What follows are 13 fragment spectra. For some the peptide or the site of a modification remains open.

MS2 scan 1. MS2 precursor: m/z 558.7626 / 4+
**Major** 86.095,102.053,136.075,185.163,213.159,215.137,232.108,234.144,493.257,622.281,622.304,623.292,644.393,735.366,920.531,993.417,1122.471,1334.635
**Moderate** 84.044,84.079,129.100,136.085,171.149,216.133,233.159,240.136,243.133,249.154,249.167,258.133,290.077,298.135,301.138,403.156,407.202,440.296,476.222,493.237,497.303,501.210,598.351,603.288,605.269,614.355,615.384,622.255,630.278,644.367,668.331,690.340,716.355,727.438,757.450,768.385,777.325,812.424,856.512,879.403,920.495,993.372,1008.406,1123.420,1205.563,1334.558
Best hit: LVNSQYHFTDEYLEC[Carbamidomethyl]VSK
Match confidence: 90%
Molecular formula: C99H146N24O33S
Order taken from the database: L1-V2, N3-D10, E11-Y12, C15-V16, S17-K18
Ion assignments: 84.044 [E-H2O immonium], 84.079 [K-NH3 immonium], 86.095 [L/I immonium], 129.100 [y1-H2O], 136.075 [Y immonium], 185.163 [a2], 213.159 [b2], 216.133 [y2-H2O], 234.144 [y2], 476.222 [y4-NH3], 493.237 [y4], 501.210 [internal-HFTD], 603.288 [b10²⁺], 605.269 [y5-NH3], 622.281 [y5], 735.366 [y6], 1205.563 [b10]

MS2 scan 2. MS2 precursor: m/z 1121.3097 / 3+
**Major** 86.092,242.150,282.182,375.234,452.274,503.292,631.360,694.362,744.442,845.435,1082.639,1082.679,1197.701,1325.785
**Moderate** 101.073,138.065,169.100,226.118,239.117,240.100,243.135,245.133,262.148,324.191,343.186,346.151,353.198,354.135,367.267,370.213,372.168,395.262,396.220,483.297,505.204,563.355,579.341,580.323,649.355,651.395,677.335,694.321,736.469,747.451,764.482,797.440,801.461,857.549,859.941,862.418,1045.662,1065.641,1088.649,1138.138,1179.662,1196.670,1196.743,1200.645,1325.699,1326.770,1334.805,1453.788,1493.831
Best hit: [Gln->pyro-Glu]-QVIQQNPALLPALLQQLGQENPQLLQQISR
Match confidence: 90%
Molecular formula: C149H249N43O45
Order taken from the database: Q1-I3, Q4-N6, P7-G18, P22-L24, S29-R30
Ion assignments: 262.148 [y2], 282.182 [internal-PAL], 324.191 [b3], 375.234 [y3], 395.262 [internal-PALL], 396.220 [internal-NPAL], 503.292 [y4], 563.355 [internal-PALLPA], 631.360 [y5], 677.335 [b6-NH3], 694.362 [b6], 744.442 [y6], 1082.639 [y9], 1179.662 [y10-NH3], 1196.670 [y10], 1325.699 [y11], 1453.788 [y12]

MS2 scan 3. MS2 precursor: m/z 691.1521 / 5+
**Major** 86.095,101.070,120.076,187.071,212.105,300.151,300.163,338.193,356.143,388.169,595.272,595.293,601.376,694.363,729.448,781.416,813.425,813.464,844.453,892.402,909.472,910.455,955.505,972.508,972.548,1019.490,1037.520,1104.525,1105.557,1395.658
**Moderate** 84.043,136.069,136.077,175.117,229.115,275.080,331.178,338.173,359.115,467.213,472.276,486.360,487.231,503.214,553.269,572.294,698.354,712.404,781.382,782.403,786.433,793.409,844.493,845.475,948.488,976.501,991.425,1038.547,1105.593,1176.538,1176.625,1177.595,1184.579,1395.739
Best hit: DAIITC[Carbamidomethyl]NPEEFIVEALQLPNFQQSVQEYR
Match confidence: 90%
Molecular formula: C153H235N39O50S
Order taken from the database: D1-A2, I4-L18, P19-N20, Q26-Y28
Ion assignments: 84.043 [E-H2O immonium], 86.095 [L/I immonium], 101.070 [Q immonium], 136.077 [Y immonium], 175.117 [y1], 187.071 [b2], 300.151 [b3], 356.143 [internal-PEE], 487.231 [internal-PNFQ], 503.214 [internal-PEEF], 595.293 [y4], 694.363 [y5], 781.382 [y6], 892.402 [y7-NH3], 1019.490 [y8-H2O], 1037.520 [y8], 1184.579 [y9], 1395.658 [y11]

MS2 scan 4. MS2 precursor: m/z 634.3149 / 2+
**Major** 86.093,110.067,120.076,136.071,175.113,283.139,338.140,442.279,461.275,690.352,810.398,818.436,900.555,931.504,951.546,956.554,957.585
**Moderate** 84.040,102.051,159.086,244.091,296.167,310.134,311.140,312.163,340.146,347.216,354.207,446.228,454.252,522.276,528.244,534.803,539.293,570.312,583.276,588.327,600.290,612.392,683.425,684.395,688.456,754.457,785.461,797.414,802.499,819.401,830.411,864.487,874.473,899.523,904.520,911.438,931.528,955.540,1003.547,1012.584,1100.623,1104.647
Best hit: QDLTGDFESKK
Match confidence: 90%
Molecular formula: C54H86N14O21
Order taken from the database: Q1-D2, G5-K11
Ion assignments: 244.091 [b2], 340.146 [b3-NH3], 810.398 [y7], 911.438 [y8]

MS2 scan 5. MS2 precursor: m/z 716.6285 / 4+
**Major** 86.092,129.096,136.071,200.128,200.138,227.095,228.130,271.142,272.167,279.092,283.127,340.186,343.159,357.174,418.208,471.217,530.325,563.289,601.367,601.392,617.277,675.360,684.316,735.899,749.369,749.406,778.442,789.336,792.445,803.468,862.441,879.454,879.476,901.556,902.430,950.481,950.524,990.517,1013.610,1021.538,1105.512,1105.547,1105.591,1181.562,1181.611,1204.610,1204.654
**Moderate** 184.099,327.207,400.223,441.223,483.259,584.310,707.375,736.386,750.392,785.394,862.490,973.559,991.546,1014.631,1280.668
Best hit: RYQNLKPIGSGAQGIVC[Carbamidomethyl]AAYDAILER
Match confidence: 90%
Molecular formula: C125H203N37O38S
Order taken from the database: R1-L5, P7-Q13, Y20-D21, E25-R26
Ion assignments: 400.223 [y3-NH3], 483.259 [internal-PIGSGA], 530.325 [y4], 601.367 [y5], 675.360 [b5], 707.375 [b13²⁺], 735.899 [b14²⁺], 792.445 [b15²⁺], 803.468 [b6], 862.441 [y7-NH3], 879.454 [y7], 950.481 [y8], 1021.538 [y9], 1181.562 [y10], 1280.668 [b24²⁺]

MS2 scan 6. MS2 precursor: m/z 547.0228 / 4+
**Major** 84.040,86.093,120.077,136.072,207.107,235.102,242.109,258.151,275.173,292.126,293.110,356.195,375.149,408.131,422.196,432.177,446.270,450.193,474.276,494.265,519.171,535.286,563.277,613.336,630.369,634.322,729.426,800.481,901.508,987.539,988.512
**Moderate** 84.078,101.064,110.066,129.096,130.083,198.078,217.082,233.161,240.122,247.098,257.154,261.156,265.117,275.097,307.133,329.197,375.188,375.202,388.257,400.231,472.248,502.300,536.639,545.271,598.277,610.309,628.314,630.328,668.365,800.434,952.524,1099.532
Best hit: YAGSALQYEDVSTAVQNLQK
Match confidence: 90%
Molecular formula: C95H149N25O34
Order taken from the database: Y1-G3, S4-A5, Q7-S12, T13-A14, Q19-K20
Ion assignments: 275.173 [y2], 292.126 [b3], 356.195 [internal-QNL], 388.257 [y3], 450.193 [b5], 502.300 [y4], 535.286 [a6], 545.271 [b6-H2O], 563.277 [b6], 613.336 [y5-NH3], 630.369 [y5], 729.426 [y6], 901.508 [y8]

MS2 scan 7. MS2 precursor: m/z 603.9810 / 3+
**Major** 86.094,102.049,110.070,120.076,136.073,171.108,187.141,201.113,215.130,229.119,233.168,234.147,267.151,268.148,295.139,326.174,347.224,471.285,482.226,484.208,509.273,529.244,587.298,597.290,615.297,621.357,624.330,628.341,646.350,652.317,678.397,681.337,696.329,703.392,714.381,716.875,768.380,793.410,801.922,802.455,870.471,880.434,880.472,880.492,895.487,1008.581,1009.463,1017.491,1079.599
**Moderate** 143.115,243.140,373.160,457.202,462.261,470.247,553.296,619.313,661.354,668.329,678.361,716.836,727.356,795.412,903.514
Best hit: FFLEDPTGTVQLDLSK
Match confidence: 90%
Molecular formula: C83H128N18O27
Order taken from the database: L3-G8, Q11-L12, S15-K16
Ion assignments: 86.094 [L/I immonium], 234.147 [y2], 267.151 [a2], 295.139 [b2], 347.224 [y3], 462.261 [y4], 628.341 [y12-H2O²⁺], 703.392 [y6], 802.455 [y7], 903.514 [y8]

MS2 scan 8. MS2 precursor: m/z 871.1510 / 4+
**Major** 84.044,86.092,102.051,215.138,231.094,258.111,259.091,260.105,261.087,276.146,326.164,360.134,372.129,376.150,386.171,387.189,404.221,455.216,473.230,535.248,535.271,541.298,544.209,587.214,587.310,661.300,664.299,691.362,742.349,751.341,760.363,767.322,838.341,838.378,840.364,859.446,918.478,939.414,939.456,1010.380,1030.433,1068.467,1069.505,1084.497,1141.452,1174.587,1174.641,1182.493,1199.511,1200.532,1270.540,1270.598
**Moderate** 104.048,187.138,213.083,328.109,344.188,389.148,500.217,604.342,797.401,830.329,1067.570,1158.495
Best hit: LTEELQTVENGYHDNPTLEVMETSSEMQEK
Match confidence: 90%
Molecular formula: C145H229N37O58S2
Order taken from the database: L1-T2, L5-V20, Q28-K30
Ion assignments: 84.044 [E-H2O immonium], 215.138 [b2], 344.188 [b3], 387.189 [y3-NH3], 404.221 [y3], 455.216 [b4-H2O], 473.230 [b4], 535.271 [y4], 664.299 [y5], 751.341 [y6], 797.401 [b7-H2O], 838.378 [y7], 939.414 [y8], 1068.467 [y9], 1182.493 [y10-NH3], 1199.511 [y10]

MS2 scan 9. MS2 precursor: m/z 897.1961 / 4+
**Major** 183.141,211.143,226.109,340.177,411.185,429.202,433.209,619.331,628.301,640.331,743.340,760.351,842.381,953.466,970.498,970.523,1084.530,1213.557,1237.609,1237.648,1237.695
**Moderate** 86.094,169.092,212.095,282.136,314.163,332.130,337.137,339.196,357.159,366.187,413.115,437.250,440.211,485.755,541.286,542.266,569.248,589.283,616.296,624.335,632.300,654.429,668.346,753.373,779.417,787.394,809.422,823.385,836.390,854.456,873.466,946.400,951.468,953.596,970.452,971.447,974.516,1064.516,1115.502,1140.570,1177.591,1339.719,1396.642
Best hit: GDGESQPQFPAVPLEPLPTTEGTPGLPLQQAEER
Match confidence: 60%
Not ruled out: something unlisted (40%)
Ion assignments: 86.094 [L/I immonium], 429.202 [internal-PTTE], 433.209 [y3], 485.755 [y8²⁺], 619.331 [y11²⁺], 632.300 [y5], 743.340 [y6-NH3], 760.351 [y6], 946.400 [b9], 953.466 [y8-NH3], 970.498 [y8], 1213.557 [b12], 1237.648 [y11]

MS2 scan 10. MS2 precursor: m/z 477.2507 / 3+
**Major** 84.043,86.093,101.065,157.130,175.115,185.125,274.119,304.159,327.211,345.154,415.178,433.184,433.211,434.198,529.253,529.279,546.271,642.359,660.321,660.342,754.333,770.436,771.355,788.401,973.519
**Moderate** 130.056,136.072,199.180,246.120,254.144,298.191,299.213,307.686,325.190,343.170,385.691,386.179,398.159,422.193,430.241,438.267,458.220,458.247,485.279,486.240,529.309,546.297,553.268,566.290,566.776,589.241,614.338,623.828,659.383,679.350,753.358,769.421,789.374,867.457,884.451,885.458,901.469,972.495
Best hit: AILC[Carbamidomethyl]AIQNLEER
Match confidence: 99%
Molecular formula: C60H104N18O20S
Order taken from the database: A1-I2, E11-R12
Ion assignments: 84.043 [E-H2O immonium], 185.125 [b2], 304.159 [y2], 385.691 [y6-H2O²⁺], 386.179 [y6-NH3²⁺], 433.211 [y3], 458.247 [b4], 529.253 [y4-NH3], 529.279 [b5], 546.297 [y4], 566.776 [y9²⁺], 642.359 [b6], 660.321 [y5], 770.436 [b7], 771.355 [y6-NH3], 788.401 [y6], 884.451 [b8], 901.469 [y7], 972.495 [y8]

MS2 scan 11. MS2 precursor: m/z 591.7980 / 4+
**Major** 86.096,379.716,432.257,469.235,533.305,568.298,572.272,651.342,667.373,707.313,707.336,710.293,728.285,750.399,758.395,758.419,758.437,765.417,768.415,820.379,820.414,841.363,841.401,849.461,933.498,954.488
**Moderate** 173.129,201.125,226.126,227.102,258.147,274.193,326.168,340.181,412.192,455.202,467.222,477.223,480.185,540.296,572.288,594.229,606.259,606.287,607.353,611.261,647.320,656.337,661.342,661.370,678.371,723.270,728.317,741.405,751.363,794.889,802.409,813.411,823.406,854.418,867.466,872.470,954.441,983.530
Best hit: VPEIEVTVEGPNNNNPQTSAVR
Match confidence: 99%
Molecular formula: C99H162N30O37
Order taken from the database: V1-E3, I4-E5, E9-N14, S19-A20, V21-R22
Ion assignments: 86.096 [L/I immonium], 258.147 [y5-H2O²⁺], 274.193 [y2], 326.168 [b3], 379.716 [y7²⁺], 432.257 [y4], 533.305 [y5], 568.298 [b5], 647.320 [y12-H2O²⁺], 661.370 [y6], 667.373 [b6], 750.399 [b7-H2O], 758.419 [y7], 768.415 [b7], 849.461 [b8-H2O], 867.466 [b8], 872.470 [y8]

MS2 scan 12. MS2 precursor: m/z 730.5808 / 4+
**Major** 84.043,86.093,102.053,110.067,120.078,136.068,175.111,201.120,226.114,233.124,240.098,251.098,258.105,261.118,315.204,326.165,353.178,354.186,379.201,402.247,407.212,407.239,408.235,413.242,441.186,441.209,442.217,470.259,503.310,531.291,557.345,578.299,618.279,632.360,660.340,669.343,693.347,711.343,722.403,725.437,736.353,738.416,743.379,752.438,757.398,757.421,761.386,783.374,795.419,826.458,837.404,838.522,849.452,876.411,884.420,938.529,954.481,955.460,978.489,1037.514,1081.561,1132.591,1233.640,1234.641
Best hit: IHQLEDLEATFADLC[Carbamidomethyl]DGDDEETVQR
Match confidence: 90%
Molecular formula: C121H187N33O49S
Order taken from the database: I1-D6, A9-D18, E20-T22, V23-R25
Ion assignments: 120.078 [F immonium], 402.247 [y3], 736.353 [b6], 743.379 [y6-H2O], 761.386 [y6], 849.452 [b7], 876.411 [y7], 978.489 [b8]

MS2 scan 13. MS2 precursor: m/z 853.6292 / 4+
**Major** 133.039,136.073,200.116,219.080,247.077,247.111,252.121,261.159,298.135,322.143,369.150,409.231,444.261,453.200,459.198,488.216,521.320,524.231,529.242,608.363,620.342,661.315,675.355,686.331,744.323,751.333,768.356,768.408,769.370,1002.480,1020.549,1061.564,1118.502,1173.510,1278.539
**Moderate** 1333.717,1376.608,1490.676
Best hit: DMYTFDSSPEAAQQTYSLVC[Carbamidomethyl]DAYC[Carbamidomethyl]SLFNK
Match confidence: 60%
Not ruled out: something unlisted (40%)
Ion assignments: 219.080 [a2], 247.077 [b2], 261.159 [y2], 1002.480 [y8], 1376.608 [y11]

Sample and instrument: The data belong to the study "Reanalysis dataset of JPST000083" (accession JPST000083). Derived from Homo sapiens. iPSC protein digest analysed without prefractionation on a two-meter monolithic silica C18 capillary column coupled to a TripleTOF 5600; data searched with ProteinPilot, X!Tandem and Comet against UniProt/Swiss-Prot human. The protein sample was treated with trypsin for digestion. The data come from TripleTOF 5600.